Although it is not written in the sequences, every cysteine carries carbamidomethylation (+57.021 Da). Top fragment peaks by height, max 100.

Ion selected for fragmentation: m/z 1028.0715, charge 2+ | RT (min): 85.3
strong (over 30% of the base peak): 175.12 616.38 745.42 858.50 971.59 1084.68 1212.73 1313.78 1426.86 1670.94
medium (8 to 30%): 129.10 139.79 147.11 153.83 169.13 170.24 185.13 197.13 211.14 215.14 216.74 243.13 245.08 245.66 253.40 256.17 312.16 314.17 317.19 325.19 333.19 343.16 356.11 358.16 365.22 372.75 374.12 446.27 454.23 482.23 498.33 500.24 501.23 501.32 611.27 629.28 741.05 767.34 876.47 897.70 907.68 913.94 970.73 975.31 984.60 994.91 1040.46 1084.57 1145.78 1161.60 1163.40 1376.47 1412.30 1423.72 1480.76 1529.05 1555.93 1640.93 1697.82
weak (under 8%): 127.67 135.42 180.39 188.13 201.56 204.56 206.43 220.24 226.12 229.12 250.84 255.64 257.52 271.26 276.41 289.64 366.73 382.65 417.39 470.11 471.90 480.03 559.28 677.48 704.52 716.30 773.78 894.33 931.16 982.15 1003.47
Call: AALEDELTQLILEGLISAR (confident)
Modified residues: none
Error: +1.2 ppm
Share of listed intensity explained: 53%
Bonds covered: 14 of 18
From protein: COP9 signalosome complex subunit 1 (GPS1, Q13098)
Position in protein: 398-416
Measured neutral mass: 2054.128 Da
Order not fixed by the main ion series: A1-L3, G14-L15, S17-A18
Assigned peaks: 175.12: y1 +R, 333.19: y3 +SA, 446.27: y4 +I, 616.38: y6 +GL, 745.42: y7 +E, 858.50: y8 +L, 971.59: y9 +I, 1084.68: y10 +L, 1212.73: y11 +Q, 1313.78: y12 +T, 1426.86: y13 +L, 1670.94: y15 +DE, 256.17: b3 +AAL, 500.24: b5 +ED, 629.28: b6 +E, 482.23: b5-H2O, 611.27: b6-H2O, 185.13: AL internal, 197.13: LT-H2O internal, 215.14: LT internal, 243.13: LE internal, 245.08: ED internal, 314.17: ALE internal, 356.11: EDE-H2O internal, 358.16: LED internal, 374.12: EDE internal

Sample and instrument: This sample is of Homo sapiens origin. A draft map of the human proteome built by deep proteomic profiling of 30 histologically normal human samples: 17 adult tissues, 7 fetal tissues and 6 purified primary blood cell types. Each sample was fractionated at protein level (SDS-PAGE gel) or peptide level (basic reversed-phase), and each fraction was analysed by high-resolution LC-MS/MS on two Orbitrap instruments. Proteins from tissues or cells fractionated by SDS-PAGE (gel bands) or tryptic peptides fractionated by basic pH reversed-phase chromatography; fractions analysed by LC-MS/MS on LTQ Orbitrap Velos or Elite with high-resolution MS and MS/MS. Sample details: clinical group: histologically normal; time: adult; material: monocytes; extract: basic reversed-phase peptide fractionation; method: basic reversed-phase fractionation, LTQ Orbitrap Elite; fraction: 02. Peptides were fragmented with HCD.